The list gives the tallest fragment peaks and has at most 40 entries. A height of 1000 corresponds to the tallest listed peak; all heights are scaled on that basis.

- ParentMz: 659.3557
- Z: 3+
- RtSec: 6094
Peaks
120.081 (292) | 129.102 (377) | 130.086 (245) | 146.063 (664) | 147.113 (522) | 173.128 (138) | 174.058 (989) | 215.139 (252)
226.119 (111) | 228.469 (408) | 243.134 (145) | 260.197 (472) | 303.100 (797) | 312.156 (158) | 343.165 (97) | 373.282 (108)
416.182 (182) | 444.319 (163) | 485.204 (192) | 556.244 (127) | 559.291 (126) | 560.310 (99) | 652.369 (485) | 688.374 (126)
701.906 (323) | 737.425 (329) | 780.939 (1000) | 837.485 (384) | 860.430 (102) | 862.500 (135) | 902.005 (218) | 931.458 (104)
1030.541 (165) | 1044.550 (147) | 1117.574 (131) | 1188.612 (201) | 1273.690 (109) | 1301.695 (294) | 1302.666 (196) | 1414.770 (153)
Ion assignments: 147.113 -> y1 +K, 260.197 -> y2 +L, 373.282 -> y3 +L, 444.319 -> y4 +A, 862.500 -> y8, 652.369 -> y12²⁺, 701.906 -> y13²⁺ +V, 737.425 -> y14²⁺ +A, 780.939 -> y15²⁺ +S, 837.485 -> y16²⁺ +L, 902.005 -> y17²⁺ +E, 174.058 -> b1 +[+42.0106]-M, 303.100 -> b2 +E, 416.182 -> b3 +L, 129.102 -> y1-H2O, 130.086 -> y1-NH3, 485.204 -> b4-H2O, 556.244 -> b5-H2O, 146.063 -> a1, 215.139 -> internal-EL-CO, 243.134 -> internal-EL, 120.081 -> imm. F
Possible identities:
1. [+42.0106]-MELSAVGERVFAAEALLK (secure, 99%)
PTMs: acetylation on the N-terminus; Elemental formula: C88H146N22O27S; Calculated monoisotopic mass: 1975.0448 Da; Precursor error: +0.2 ppm; Explained intensity: 75%; From protein: Chromobox protein homolog 8 (CBX8, Q9HC52); Location: 1-18; Precursor neutral mass: 1975.045 Da

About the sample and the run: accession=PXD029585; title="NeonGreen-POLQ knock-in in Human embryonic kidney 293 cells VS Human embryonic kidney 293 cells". Source species: Homo sapiens. The digestion used trypsin. Acquisition: HCD on Orbitrap Exploris 480.